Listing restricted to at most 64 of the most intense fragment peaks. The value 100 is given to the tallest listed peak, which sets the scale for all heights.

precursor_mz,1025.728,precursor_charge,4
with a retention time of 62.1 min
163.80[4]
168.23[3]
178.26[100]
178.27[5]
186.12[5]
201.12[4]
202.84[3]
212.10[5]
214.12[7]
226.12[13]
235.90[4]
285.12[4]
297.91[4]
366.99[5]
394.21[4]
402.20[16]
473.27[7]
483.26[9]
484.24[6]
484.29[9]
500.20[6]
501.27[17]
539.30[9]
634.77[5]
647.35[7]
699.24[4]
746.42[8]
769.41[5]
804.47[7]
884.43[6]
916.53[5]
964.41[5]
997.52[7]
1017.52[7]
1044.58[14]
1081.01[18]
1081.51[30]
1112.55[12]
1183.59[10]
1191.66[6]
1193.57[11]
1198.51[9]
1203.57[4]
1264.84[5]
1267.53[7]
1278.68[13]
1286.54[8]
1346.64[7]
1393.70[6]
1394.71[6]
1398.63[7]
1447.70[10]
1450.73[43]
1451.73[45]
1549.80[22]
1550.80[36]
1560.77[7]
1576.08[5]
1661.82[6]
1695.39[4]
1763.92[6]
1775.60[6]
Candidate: AAEPNNHTEYASIQTSPQPASEDTLTYADLDMVHLNR (confidence 90%)
Molecular formula: C174H267N49O64S
Bonds covered: 15 of 36
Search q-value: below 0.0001
Fragment annotation: {"1081.51": "y19++ 13C", "1081.01": "y19++", "1112.55": "y9+", "1193.57": "y21++", "1183.59": "y10+", "1447.70": "y12+", "1198.51": "b11+", "539.30": "y4+", "997.52": "y8+", "1398.63": "b13+", "1346.64": "y11+", "1560.77": "y13+", "1267.53": "b12-H2O+", "500.20": "PASED internal", "1661.82": "y14+", "884.43": "y7+", "769.41": "y6+", "634.77": "b12-NH3++", "964.41": "b9+", "394.21": "PQPA internal"}
Probably co-isolated: TSVNVVGDSFGAGIVYHLSK, 2+, precursor 1025.53. Ions: b4+ 402.20, y4+ 484.29, b5+ 501.27, y5+ 647.35, y6+ 746.42, y8+ 916.53, y10+ 1044.58, y11+ 1191.66, y12+ 1278.68, y13+ 1393.70, y14+ 1450.73, y15+ 1549.80

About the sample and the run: Peptides were produced with trypsin as the protease. Spectra from Orbitrap Fusion Lumos, fragmentation method HCD.